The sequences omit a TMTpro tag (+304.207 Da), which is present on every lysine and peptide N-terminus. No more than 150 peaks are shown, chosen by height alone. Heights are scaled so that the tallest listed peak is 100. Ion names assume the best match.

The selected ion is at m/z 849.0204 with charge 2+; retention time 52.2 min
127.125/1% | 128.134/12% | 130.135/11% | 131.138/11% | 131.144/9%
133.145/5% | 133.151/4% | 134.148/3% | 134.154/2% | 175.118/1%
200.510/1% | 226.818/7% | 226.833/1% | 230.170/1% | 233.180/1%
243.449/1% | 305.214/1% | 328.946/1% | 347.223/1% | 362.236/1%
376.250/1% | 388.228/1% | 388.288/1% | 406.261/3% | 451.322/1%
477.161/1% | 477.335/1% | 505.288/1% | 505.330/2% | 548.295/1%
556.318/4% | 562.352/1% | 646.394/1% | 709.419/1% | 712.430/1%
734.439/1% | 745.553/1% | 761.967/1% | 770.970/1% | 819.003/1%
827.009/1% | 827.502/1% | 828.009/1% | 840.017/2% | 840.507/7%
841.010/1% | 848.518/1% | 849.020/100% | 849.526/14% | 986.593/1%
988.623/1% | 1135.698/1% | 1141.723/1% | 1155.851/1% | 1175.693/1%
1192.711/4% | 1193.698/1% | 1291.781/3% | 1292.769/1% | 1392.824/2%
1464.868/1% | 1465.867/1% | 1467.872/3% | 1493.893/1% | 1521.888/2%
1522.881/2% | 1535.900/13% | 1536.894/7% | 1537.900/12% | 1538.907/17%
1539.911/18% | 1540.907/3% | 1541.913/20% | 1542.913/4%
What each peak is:
mz,ion
175.118,y1
388.228,y4
556.318,y6
988.623,y7
1135.698,y8
1192.711,y9
1291.781,y10
646.394,y10(2+)
406.261,b1
505.330,b2
562.352,b3
709.419,b4
1141.723,b5
712.430,b9(2+)
761.967,b10(2+)
1175.693,y9-NH3
1292.769,b7-NH3
477.335,a2
840.017,precursor-H2O(2+)
840.507,precursor-NH3(2+)
849.020,precursor(2+)
305.214,tag ion
127.125,reporter
128.134,reporter
130.135,reporter
131.138,reporter
131.144,reporter
133.145,reporter
133.151,reporter
134.148,reporter
134.154,reporter
841.010,precursor-NH3(2+) iso1
849.526,precursor(2+) iso1
What it could be:
* TVGFKPAGGVR (confidence 99%)
Chemical formula: C65[13C]14H131N17[15N]4O19
Theoretical neutral mass: 1696.0281 Da
Error: -1.1 ppm
Bond coverage: 8 of 10
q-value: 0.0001
Observed mass: 1696.026 Da
Order not shown by the fragments: P6-A7

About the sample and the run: Protein cleavage by trypsin. Spectra from Orbitrap Fusion Lumos.